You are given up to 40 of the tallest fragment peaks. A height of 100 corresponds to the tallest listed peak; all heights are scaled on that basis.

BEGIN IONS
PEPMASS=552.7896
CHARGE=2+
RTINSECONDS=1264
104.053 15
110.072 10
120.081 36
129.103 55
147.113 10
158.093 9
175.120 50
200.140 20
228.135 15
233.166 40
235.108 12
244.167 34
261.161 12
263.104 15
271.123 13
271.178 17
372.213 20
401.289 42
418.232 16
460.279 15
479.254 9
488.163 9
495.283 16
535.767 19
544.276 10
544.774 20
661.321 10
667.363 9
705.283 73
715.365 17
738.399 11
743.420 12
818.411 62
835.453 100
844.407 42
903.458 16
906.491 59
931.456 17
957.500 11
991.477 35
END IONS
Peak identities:
y1 +K 147.113
y2 +P 244.167
y6 715.365
y7 +E 844.407
y8 +F 991.477
b2 +IF 261.161
y1-H2O 129.103
a2 233.166
precursor-NH3²⁺ 544.276
internal-ENED 488.163
F immonium 120.081
Peptide matches: {"IFENEDIPK": "90%"}
Modified residues: none; Chemical formula: C50H77N11O17; Matched intensity: 30%; Bond coverage: 5 of 8; From protein: RNA 2'-O-methyl modification protein (NOP5/NOP56) (MMP0596, Q6LZM8); Residues: 33-41; Organism: Methanococcus maripaludis; Precursor neutral mass: 1103.565 Da
Looks chimeric with: AKAPAMLFTR, 2+, precursor 553.32. Ions: y1 175.120, b2 200.140, b3 271.178, y5 667.363, y6 738.399, y7 835.453, y8 906.491

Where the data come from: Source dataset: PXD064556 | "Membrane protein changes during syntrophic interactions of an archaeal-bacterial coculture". The study covers Nitratidesulfovibrio vulgaris str. Hildenborough and Methanococcus maripaludis S2. Cleaved with trypsin. MS instrument: Orbitrap Exploris 480 | fragmentation: HCD.